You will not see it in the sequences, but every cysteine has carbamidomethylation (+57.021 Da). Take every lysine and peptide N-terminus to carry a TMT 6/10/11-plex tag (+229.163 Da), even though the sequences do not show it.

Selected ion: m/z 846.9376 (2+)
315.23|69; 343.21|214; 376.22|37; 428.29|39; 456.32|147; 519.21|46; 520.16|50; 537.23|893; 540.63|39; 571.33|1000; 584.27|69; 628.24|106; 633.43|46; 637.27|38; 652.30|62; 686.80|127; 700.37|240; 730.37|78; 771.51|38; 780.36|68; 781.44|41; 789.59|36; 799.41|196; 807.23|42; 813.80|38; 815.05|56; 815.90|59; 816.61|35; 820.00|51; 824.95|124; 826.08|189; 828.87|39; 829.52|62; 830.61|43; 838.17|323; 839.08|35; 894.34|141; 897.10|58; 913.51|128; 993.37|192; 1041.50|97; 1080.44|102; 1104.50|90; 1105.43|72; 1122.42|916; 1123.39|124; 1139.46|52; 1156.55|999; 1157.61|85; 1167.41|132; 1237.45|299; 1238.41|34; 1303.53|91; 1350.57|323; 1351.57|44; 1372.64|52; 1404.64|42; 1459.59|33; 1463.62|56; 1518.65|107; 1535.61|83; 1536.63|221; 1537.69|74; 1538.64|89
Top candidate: LIDEVNQDFTNR (99%)
Modifications: only the fixed ones
Chemical formula: C70[13C]4H118N19[15N]O25
Precursor error: -4.4 ppm
Share of listed intensity explained: 75%
Backbone bonds with an ion: 11 of 11
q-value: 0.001
Source protein: Fibrinogen alpha chain (FGA, P02671)
Protein's organism: Homo sapiens
Cleavage: one end was not made by the enzyme
Residues whose order the peaks leave open: none
Explained peaks: 537.23 y4; 652.30 y5 +D; 780.36 y6 +Q; 894.34 y7 +N; 993.37 y8 +V; 1122.42 y9 +E; 1237.45 y10 +D; 1350.57 y11 +I; 343.21 b1 +L; 456.32 b2 +I; 571.33 b3 +D; 700.37 b4 +E; 799.41 b5 +V; 913.51 b6 +N; 1041.50 b7 +Q; 1156.55 b8 +D; 1303.53 b9 +F; 1404.64 b10 +T; 1518.65 b11 +N; 519.21 y4-H2O; 520.16 y4-NH3; 1104.50 y9-H2O; 1139.46 b8-NH3; 315.23 a1; 428.29 a2; 771.51 a5; 838.17 p-H2O++; 1123.39 y9 13C; 1157.61 b8 13C; 1238.41 y10 13C; 1351.57 y11 13C

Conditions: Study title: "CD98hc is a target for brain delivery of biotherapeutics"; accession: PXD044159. Sample origin: Homo sapiens. The proteins had been digested by trypsin. Acquisition: CID on Orbitrap Fusion. The fragment scans are low resolution (about ±0.5 m/z).